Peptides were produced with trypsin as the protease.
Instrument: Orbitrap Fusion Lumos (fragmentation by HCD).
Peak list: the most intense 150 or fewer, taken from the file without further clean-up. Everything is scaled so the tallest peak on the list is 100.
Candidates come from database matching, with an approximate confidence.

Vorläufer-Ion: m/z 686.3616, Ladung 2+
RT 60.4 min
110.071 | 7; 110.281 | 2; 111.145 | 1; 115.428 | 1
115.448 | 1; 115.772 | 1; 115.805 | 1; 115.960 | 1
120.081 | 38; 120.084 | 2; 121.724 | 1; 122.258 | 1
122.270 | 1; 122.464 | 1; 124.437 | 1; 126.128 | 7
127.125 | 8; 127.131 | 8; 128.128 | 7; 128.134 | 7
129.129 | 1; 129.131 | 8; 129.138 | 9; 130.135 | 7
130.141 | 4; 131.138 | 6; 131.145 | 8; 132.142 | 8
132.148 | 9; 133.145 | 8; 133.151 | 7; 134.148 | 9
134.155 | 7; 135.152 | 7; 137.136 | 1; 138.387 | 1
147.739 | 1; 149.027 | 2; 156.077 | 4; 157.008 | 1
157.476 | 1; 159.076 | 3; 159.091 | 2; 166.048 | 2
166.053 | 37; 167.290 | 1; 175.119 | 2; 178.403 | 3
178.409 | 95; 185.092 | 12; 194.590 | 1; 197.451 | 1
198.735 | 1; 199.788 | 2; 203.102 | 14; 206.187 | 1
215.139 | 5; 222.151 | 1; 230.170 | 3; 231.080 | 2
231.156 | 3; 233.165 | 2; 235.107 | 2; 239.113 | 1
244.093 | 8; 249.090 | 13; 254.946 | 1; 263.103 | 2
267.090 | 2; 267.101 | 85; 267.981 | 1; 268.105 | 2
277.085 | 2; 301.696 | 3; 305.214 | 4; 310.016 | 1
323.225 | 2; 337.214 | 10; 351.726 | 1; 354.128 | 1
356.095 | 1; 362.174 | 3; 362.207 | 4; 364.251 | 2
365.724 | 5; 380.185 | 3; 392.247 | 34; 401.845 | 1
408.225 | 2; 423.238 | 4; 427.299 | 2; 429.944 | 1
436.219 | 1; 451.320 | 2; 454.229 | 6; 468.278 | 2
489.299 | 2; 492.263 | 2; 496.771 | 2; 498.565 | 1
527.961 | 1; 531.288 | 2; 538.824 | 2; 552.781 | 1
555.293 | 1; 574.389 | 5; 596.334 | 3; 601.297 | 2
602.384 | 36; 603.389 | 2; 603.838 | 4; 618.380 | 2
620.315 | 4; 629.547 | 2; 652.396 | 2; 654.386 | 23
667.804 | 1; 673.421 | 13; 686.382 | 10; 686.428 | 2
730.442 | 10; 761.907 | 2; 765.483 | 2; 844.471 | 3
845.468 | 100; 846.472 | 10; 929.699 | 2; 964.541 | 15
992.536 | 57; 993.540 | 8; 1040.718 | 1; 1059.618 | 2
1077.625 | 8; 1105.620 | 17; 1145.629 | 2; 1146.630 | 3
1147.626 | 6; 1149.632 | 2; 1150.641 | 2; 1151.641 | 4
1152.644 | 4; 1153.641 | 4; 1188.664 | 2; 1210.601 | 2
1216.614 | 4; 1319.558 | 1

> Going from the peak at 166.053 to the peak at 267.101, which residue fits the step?
Spacing 101.048 -> threonine (T), residue mass 101.048.

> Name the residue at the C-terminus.
Methionine, M.

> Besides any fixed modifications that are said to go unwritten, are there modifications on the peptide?
Yes, it bears a TMTpro tag on the N-terminus and oxidation on M10.

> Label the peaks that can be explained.
y1 +M(+15.99) = 166.053, y2 +T = 267.101, y3 +I = 380.185, b1 +(+304.21)-S = 392.247, b2 +P = 489.299, b3 +L = 602.384, b4 +A = 673.421, b5 +G = 730.442, b6 +D = 845.468, b7 +F = 992.536, b8 +I = 1105.620, y2-CH4SO = 203.102, y2-H2O = 249.090, y3-H2O = 362.174, b9-H2O = 1188.664, a1 = 364.251, a3 = 574.389, a7 = 964.541, a8 = 1077.625, IT internal = 215.139, DF-CO internal = 235.107, AGD internal = 244.093, DF internal = 263.103, FIT internal = 362.207, PLAGD internal = 454.229, PLAGDF internal = 601.297, F immonium = 120.081, cleaved tag = 305.214, reporter = 126.128, reporter = 127.125, reporter = 127.131, reporter = 128.128, reporter = 128.134, reporter = 129.129, reporter = 129.131, reporter = 129.138, reporter = 130.135, reporter = 130.141, reporter = 131.138, reporter = 131.145, reporter = 132.142, reporter = 132.148, reporter = 133.145, reporter = 133.151, reporter = 134.148, reporter = 134.155, reporter = 135.152, y2 13C = 268.105, b3 13C = 603.389, b6 13C = 846.472, b7 13C = 993.540

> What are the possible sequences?
(+304.21)-SPLAGDFITM(+15.99) (prob. 0.99)

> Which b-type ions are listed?
b1, b2, b3, b4, b5, b6, b7 and b8.